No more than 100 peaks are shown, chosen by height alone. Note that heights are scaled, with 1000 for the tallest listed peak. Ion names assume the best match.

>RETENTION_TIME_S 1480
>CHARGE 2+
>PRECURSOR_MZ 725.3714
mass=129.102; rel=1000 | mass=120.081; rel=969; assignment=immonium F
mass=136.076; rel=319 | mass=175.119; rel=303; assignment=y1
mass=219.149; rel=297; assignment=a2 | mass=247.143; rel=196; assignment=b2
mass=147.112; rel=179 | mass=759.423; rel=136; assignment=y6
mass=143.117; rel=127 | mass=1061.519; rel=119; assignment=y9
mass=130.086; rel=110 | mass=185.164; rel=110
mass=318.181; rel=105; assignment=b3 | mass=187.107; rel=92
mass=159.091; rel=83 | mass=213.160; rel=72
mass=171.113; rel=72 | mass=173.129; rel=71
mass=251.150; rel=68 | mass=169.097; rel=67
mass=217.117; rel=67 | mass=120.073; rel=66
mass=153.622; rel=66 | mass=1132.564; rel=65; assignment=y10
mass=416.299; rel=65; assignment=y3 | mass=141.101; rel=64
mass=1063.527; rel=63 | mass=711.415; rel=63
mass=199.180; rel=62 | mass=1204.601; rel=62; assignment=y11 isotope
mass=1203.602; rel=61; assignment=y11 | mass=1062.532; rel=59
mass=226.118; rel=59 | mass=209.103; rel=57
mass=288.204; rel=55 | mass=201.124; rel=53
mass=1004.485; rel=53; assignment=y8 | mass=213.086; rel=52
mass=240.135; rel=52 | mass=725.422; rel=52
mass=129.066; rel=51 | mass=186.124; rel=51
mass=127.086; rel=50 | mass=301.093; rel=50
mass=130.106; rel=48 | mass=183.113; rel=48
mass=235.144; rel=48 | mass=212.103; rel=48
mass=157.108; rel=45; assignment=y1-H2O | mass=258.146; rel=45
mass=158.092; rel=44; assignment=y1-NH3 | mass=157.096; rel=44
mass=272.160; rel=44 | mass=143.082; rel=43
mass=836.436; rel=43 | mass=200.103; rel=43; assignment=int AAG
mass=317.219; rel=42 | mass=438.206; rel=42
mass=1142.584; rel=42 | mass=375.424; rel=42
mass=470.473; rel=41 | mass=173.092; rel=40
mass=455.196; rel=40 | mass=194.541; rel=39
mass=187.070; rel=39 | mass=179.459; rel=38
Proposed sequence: FVAAGMNPMDLKR (0.99)
Modified residues: none
Calculated mass: 1448.7268 Da
Precursor mass error: +1.0 ppm
Bonds covered: 7 of 12
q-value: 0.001
Measured neutral mass: 1448.728 Da

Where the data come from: The sample: organism: polyphosphate accumulating organism enrichment (Ca. Accumulibacter, Dechloromonas); material: extracellular polymeric substances of enrichment biomass; treatment: 13C-acetate labelling; medium: mineral medium with acetate and yeast extract; setting: anaerobic-aerobic sequencing batch reactor, end of aerobic phase; extract: alkaline EPS extraction (0.1 M NaOH, 80 °C). The protein sample was treated with trypsin for digestion. Fragment spectra were generated by HCD and measured on Q Exactive.